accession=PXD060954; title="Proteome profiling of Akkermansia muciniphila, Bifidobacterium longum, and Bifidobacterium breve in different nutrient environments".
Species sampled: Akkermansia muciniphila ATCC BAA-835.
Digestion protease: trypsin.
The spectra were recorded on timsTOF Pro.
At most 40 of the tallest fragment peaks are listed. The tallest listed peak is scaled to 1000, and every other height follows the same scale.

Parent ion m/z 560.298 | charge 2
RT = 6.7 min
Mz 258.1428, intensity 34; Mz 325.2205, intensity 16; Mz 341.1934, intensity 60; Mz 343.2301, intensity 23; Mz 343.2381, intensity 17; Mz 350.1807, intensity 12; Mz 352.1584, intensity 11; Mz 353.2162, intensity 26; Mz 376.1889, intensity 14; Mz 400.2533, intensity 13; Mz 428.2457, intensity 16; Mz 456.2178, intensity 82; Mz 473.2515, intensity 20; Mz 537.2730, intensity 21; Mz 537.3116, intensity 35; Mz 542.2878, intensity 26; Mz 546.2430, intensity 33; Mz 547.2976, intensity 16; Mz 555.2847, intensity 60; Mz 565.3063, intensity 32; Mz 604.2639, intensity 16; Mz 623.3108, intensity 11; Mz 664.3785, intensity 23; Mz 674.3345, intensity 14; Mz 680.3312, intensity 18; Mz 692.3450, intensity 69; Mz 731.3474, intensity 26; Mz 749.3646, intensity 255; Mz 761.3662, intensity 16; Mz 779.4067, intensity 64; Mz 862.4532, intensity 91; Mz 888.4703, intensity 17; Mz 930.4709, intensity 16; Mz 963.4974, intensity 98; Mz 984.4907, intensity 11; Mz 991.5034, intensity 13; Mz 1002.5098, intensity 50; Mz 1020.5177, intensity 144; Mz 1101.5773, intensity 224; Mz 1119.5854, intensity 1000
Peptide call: VGTIGHVDHGK, 0.99
PTMs: none | Theoretical neutral mass: 1118.5833 Da | Explained intensity: 82% | Backbone bonds with an ion: 8 of 10 | Source protein: Elongation factor Tu (tuf, B2UQY9) | Location: 15-25 | Species: Akkermansia muciniphila | Peptide ends: one end was not made by the enzyme | Residues whose order the peaks leave open: H9-K11
Ions assigned:
| m/z | ion |
|---|---|
| 258.1428 | b3 |
| 341.1934 | y3 |
| 352.1584 | internal HVD |
| 353.2162 | b4-H2O |
| 400.2533 | a5 |
| 428.2457 | b5 |
| 456.2178 | y4 |
| 473.2515 | y9-H2O^2+ |
| 537.2730 | y5-H2O |
| 537.3116 | a6 |
| 547.2976 | b6-H2O |
| 555.2847 | y5 |
| 565.3063 | b6 |
| 664.3785 | b7 |
| 674.3345 | y6-H2O |
| 692.3450 | y6 |
| 731.3474 | y7-H2O |
| 749.3646 | y7 |
| 779.4067 | b8 |
| 862.4532 | y8 |
| 963.4974 | y9 |
| 1002.5098 | y10-H2O |
| 1020.5177 | y10 |
| 1119.5854 | precursor |